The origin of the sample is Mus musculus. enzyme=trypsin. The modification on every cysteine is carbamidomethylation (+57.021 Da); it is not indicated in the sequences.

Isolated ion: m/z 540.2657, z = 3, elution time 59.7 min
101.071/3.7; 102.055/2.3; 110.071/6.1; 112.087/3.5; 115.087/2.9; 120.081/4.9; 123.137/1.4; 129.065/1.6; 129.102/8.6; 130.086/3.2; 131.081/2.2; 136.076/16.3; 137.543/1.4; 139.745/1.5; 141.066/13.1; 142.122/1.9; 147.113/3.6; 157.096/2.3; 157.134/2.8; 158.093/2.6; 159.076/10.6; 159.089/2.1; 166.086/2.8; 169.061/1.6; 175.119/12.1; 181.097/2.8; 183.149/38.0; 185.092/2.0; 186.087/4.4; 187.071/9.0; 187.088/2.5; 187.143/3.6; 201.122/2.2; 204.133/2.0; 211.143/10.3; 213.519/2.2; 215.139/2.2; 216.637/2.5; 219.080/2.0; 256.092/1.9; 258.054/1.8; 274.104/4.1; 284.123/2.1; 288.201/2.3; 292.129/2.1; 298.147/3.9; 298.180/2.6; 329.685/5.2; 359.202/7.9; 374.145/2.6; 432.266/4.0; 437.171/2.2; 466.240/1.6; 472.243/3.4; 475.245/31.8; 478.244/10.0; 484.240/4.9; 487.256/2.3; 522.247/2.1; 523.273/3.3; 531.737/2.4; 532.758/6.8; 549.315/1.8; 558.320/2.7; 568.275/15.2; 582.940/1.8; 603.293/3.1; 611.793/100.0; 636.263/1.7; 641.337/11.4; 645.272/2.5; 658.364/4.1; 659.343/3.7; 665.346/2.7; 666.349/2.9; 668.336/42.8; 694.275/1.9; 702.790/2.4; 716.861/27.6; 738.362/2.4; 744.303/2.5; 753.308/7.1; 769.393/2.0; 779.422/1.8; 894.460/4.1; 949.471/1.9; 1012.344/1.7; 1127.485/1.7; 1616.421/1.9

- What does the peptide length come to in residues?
  Number of residues: 14.

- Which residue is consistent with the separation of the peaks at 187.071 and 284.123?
  Gap 97.052: proline (P), residue mass 97.053.

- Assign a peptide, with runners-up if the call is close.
  ADPLSADYQPETRR
Match confidence: 0.99

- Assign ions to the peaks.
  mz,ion
101.071,immonium Q
102.055,immonium E
112.087,immonium R-NH3
136.076,immonium Y
158.093,y1-NH3
159.076,a2
169.061,b2-H2O
175.119,y1
183.149,int(PL-CO)
187.071,b2
201.122,int(LS)
211.143,int(PL)
216.637,y3 2+
256.092,int(SAD-H2O)
274.104,int(SAD)
284.123,b3
292.129,int(YQ)
329.685,y5 2+
432.266,y3
466.240,y7-H2O 2+
475.245,y7 2+
478.244,y12 3+
484.240,b5
532.758,y8 2+
568.275,y9 2+
611.793,y10 2+
641.337,y5-NH3
658.364,y5
668.336,y11 2+
716.861,y12 2+
769.393,y6-NH3